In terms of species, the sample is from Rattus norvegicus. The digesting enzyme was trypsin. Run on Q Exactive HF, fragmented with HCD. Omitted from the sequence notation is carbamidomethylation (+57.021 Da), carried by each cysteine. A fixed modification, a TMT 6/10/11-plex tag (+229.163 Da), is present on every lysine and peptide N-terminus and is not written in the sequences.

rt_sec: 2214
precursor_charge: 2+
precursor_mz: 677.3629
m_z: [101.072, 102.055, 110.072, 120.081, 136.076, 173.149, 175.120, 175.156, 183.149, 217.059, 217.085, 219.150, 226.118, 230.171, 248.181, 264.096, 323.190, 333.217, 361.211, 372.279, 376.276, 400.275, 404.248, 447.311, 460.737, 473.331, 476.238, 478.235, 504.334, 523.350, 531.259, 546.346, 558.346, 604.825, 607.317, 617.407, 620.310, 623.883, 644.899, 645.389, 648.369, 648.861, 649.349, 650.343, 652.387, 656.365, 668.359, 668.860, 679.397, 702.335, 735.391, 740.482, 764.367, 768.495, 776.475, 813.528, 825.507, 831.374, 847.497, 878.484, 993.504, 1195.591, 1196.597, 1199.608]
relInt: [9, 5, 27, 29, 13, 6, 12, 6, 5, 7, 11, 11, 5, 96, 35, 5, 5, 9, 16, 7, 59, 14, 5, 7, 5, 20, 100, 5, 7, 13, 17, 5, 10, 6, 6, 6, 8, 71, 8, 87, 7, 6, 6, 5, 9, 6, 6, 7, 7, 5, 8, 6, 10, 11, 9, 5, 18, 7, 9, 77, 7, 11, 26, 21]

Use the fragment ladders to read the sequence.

A neutral mass of 1352.711 Da follows from the precursor at m/z 677.3629 with charge 2+.

Series: y; read from: C-terminus; start: water plus a proton (19.018):
y1 376.276: +357.258 = K(+229.16)
y2 523.350: +147.074 = F
y3 652.387: +129.037 = E
y5 878.484: +226.097 = a gap that fits E + P (order open)
y6 993.504: +115.020 = D
Delta (MH+ - last y): 360.21 = M with the terminal +229.16

b series, N-terminal end first, starting from the mass of a proton (1.007):
b1 361.211: +360.204 = M with the terminal +229.16
b2 476.238: +115.027 = D
b4 702.335: +226.097 = a gap that fits E + P (order open)
b5 831.374: +129.039 = E
Step from the final b ion to the whole peptide (MH+ - H2O): 504.33 = a gap that fits F + K(+229.16) (order open)

Putting the steps together: MD[226.097 Da]EFK. This is not a full sequence.

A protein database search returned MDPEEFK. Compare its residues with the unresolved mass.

PE accounts for the 226.097 gap (calc. 226.095).
Calculated mass 1352.705 Da; observed 1352.711 Da.

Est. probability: 99%
Ion assignments: imm E (102.06), imm F (120.08), whole tag (230.17), a1 (333.22), b1 (361.21), y1 (376.28), b2 (476.24), y2 (523.35), y3 (652.39), precursor-H2O^2 (668.36), precursor-H2O^2 13C (668.86), b4 (702.34), b5 (831.37), y5 (878.48), y6 (993.50)